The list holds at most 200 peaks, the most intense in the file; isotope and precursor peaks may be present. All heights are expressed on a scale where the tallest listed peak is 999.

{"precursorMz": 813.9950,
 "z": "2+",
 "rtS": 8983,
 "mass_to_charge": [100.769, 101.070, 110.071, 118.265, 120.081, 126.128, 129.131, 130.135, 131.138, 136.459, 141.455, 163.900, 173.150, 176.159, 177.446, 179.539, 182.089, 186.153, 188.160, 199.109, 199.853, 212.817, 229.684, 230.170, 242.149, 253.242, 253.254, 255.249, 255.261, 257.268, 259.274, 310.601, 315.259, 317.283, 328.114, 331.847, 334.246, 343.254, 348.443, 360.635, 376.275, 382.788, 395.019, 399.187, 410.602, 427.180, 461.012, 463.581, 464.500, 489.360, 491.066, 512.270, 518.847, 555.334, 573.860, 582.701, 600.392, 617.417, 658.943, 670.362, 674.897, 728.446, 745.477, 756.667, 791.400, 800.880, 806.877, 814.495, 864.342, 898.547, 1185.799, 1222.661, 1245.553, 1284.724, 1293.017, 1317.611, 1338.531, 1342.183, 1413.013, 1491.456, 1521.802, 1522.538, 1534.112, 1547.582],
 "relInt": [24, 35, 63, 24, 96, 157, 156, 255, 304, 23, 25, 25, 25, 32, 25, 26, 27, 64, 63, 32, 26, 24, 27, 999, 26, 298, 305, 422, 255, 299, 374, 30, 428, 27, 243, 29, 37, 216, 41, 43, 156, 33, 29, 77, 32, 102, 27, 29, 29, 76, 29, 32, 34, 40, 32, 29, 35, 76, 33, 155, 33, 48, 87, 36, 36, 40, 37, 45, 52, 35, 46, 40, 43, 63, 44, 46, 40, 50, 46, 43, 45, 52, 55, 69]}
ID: (tmt)-IPDDVLQQLK(tmt) (confident)
Mods: a TMT 6/10/11-plex tag on the N-terminus and a TMT 6/10/11-plex tag on K10
Intensity explained: 42%
Protein: Acyl-CoA dehydrogenase family member 9 (MGAL_10B005387, A0A8B6GUY1)
Location: 121-130
Protein's organism: Mytilus galloprovincialis
Precursor neutral mass: 1625.975 Da
Identified fragments:
whole tag	230.170
a1	315.259
tag reporter	131.138
tag reporter	130.135
b1	343.254
tag reporter	126.128
y1	376.275
tag reporter	129.131
b4	670.362
y4	745.477
y2	489.360
y3	617.417
y9	1284.724
y4-NH3	728.446
b3	555.334
y3-NH3	600.392
imm Q	101.070

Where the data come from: The specimen is from Mytilus galloprovincialis. Sample conditions: material: oocytes; multiplexed conditions: seawater control, DMSO 1.5 M, ethylene glycol 1.5 M, each cryoprotectant with flash freezing or monitored slow freezing; fraction: 6. Proteins were subjected to digestion with trypsin. For these measurements the instrument was LTQ Orbitrap Elite.